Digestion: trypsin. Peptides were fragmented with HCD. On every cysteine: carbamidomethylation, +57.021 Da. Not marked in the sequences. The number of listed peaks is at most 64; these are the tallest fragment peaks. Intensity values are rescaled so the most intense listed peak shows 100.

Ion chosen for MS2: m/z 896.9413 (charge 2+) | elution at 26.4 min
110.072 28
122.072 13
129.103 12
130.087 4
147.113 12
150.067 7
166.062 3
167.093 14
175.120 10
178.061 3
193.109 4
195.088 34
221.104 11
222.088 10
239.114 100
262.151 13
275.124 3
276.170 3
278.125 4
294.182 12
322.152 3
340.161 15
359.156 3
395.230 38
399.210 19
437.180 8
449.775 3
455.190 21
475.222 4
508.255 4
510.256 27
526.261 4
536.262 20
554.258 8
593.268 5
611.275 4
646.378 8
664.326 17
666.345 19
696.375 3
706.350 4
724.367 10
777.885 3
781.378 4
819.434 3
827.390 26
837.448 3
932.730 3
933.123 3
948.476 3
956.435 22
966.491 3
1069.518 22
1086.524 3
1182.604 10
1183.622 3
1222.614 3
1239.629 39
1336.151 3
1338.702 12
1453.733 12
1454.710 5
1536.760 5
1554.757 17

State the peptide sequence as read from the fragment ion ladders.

Charge 2+ and m/z 896.9413 put the neutral mass of the precursor at 1791.868 Da.

From the C-terminus, the y series, with water plus one proton (19.018) as its origin:
y1 175.120: +156.102 = R
y2 262.151: +87.031 = S
y3 399.210: +137.059 = H
y4 536.262: +137.052 = H
y5 664.326: +128.064 = Q
y6 827.390: +163.064 = Y
y7 956.435: +129.045 = E
y8 1069.518: +113.083 = L/I
y9 1182.604: +113.086 = L/I
y10 1239.629: +57.025 = G
y11 1338.702: +99.073 = V
y12 1453.733: +115.031 = D
What is left from the last y ion to MH+: 339.14 = a gap that this step does not resolve

Series: b; read from: N-terminus; start: a proton (1.007):
b2 239.114: +238.107 = a gap that could be H + T
b3 340.161: +101.047 = T
b4 455.190: +115.029 = D
b5 554.258: +99.068 = V
b6 611.275: +57.017 = G
b7 724.367: +113.092 = L/I
b8 837.448: +113.081 = L/I
b9 966.491: +129.043 = E

These steps get as far as [238.107 Da]TDVGLLEYQHHSR, leaving the gaps open. L is written for L/I.

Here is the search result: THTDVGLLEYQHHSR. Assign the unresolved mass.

238.107: TH, 238.107 by calculation
Total: 1791.865 Da calculated, 1791.868 Da from the precursor.

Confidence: secure, 99%
Peak labels: 110.072 is immonium H, 175.120 is y1, 221.104 is b2-H2O, 239.114 is b2, 262.151 is y2, 275.124 is HH internal, 322.152 is b3-H2O, 340.161 is b3, 399.210 is y3, 437.180 is b4-H2O, 455.190 is b4, 526.261 is y8-H2O++, 536.262 is y4, 554.258 is b5, 593.268 is b6-H2O, 611.275 is b6, 664.326 is y5, 706.350 is b7-H2O, 724.367 is b7, 777.885 is y13++, 819.434 is b8-H2O, 827.390 is y6, 837.448 is b8, 948.476 is b9-H2O, 956.435 is y7, 966.491 is b9, 1069.518 is y8, 1182.604 is y9, 1222.614 is y10-NH3, 1239.629 is y10, 1338.702 is y11, 1453.733 is y12, 1536.760 is y13-H2O, 1554.757 is y13